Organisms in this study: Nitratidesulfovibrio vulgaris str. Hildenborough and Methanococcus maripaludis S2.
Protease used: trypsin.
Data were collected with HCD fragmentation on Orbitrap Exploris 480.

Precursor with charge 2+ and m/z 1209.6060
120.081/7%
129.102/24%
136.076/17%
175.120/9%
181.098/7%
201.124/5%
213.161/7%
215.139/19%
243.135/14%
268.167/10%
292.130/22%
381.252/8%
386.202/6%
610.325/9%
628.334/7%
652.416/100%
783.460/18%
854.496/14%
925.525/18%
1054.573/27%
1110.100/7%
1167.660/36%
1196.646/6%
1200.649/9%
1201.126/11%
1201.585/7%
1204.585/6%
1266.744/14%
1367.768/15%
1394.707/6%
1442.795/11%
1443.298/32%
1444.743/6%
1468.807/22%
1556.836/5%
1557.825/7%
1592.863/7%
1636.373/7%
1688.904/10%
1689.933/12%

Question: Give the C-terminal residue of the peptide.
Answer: Arginine, written R.

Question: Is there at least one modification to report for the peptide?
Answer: No, none.

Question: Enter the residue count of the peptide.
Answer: 22 residues.

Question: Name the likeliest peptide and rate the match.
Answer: YQYSGMGYTTVIEAAMPPLVAR - confident, 99%

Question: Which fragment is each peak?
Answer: 175.120 [y1], 652.416 [y6], 783.460 [y7], 854.496 [y8], 925.525 [y9], 1054.573 [y10], 1167.660 [y11], 1266.744 [y12], 1367.768 [y13], 1468.807 [y14], 1688.904 [y16], 292.130 [b2], 201.124 [internal TV], 213.161 [internal VI], 215.139 [internal IE-CO], 243.135 [internal IE], 381.252 [internal PLVA], 136.076 [imm Y]

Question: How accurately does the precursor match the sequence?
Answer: Error in ppm: +8.9 (calculated m/z 1209.5952).

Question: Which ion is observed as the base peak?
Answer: The ion at m/z 652.416 is y6, corresponding to the last 6 residues (PPLVAR), charge 1+.

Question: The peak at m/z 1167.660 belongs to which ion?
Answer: The ion y11 accounts for m/z 1167.660: the last 11 residues (IEAAMPPLVAR), charge 1+.